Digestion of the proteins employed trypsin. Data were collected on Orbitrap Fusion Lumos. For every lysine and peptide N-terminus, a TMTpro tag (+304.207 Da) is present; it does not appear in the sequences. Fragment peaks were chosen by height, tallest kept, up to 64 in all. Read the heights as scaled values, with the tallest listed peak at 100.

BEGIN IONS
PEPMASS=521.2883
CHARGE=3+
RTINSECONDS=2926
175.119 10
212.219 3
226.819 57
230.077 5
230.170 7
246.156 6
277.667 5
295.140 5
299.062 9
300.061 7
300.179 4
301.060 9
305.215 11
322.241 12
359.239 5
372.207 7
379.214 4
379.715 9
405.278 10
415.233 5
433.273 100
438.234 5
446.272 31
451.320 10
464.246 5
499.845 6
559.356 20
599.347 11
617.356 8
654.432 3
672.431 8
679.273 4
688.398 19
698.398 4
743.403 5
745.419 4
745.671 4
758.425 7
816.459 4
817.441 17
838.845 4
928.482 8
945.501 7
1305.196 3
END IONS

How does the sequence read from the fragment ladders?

From precursor m/z 521.2883 and charge 3+, the neutral mass comes to 1560.843 Da.

From the C-terminus, the y series, with water plus one proton (19.018) as its origin:
y1 175.119: +156.101 = R
y2 246.156: +71.037 = A
y3 359.239: +113.083 = L/I
y4 446.272: +87.033 = S
y5 559.356: +113.084 = L/I
y6 688.398: +129.042 = E
y7 817.441: +129.043 = E
y8 945.501: +128.060 = Q
Intact peptide (MH+) less the final y ion: 616.35 = a gap, not read here

Series: b; read from: N-terminus; start: a proton (1.007):
b1 433.273: +432.266 = Q with the terminal +304.21
b3 617.356: +184.083 = possibly P + S
b4 745.419: +128.063 = Q

These singly charged ions give only part of the sequence: Q<gap 184.083>QEELSLAR. Mass does not tell L from I, so L stands for either.

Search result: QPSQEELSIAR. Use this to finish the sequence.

PS accounts for the 184.083 gap (calc. 184.085).
The peptide's calculated mass is 1560.843 Da.

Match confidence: 99%
What each peak is: 175.119 = y1 | 246.156 = y2 | 359.239 = y3 | 446.272 = y4 | 559.356 = y5 | 688.398 = y6 | 817.441 = y7 | 945.501 = y8 | 433.273 = b1 | 617.356 = b3 | 745.419 = b4 | 464.246 = y8-H2O²⁺ | 599.347 = b3-H2O | 405.278 = a1 | 305.215 = whole tag